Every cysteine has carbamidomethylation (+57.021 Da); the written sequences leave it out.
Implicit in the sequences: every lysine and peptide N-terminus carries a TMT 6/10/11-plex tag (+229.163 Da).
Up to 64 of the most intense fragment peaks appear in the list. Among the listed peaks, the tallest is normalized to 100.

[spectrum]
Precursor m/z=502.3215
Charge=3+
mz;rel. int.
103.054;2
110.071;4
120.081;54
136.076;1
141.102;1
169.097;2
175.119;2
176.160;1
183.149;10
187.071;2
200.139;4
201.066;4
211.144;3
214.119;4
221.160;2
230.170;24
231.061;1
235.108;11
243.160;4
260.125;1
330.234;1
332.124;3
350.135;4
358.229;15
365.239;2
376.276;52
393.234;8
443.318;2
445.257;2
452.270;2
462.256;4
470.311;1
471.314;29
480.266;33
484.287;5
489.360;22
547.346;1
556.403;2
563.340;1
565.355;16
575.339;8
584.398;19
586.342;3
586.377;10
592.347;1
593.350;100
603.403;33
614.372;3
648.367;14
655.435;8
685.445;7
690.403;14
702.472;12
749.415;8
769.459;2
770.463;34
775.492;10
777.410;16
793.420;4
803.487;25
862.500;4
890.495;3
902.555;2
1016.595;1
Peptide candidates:
#1 YSLPIVNLK: 99%
Modified residues: only the fixed ones; Monoisotopic mass: 1503.9430 Da; Precursor error: -0.2 ppm; Share of listed intensity explained: 59%; Cleavages seen: 8 of 8; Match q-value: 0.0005; From protein: Collagen alpha-1(XV) chain (COL15A1, P39059); Organism: Homo sapiens; Stretches of unproven order: none
Fragment ions:
136.08 → immonium Y
183.15 → int. LP-CO
211.14 → int. LP
214.12 → int. VN
230.17 → whole tag
365.24 → a1
376.28 → y1
393.23 → b1
452.27 → a2
462.26 → b2-H2O
480.27 → b2
489.36 → y2
565.36 → a3
575.34 → b3-H2O
586.38 → y3-NH3
593.35 → b3
603.40 → y3
685.45 → y4-NH3
690.40 → b4
702.47 → y4
775.49 → a5
803.49 → b5
902.56 → b6
1016.60 → b7

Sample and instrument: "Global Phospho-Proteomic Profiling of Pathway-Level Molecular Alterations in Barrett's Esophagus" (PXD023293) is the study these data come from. The sample is from Homo sapiens. Sample details: material: esophageal biopsy; multiplexed: Barrett's esophagus, paired adjacent normal and non-Barrett's control biopsies. Enzyme: trypsin. Source instrument: Q Exactive HF-X. Note that fragments of known charge are reported as if singly charged.